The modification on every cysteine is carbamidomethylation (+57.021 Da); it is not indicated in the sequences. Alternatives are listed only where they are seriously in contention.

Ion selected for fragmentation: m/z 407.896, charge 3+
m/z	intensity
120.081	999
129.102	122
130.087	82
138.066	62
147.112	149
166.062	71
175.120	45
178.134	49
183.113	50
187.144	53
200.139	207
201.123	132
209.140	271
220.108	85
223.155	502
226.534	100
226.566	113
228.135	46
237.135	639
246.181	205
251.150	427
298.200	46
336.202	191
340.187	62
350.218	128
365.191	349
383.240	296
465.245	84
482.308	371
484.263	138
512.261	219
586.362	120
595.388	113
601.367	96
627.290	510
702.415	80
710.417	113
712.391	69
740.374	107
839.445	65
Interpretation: no confident match
Precursor neutral mass: 1220.666 Da

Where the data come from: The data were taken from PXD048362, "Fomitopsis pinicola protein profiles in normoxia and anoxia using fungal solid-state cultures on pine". Taxonomy: Fomitopsis pinicola. The proteins underwent trypsin digestion. Run on Orbitrap Exploris 480.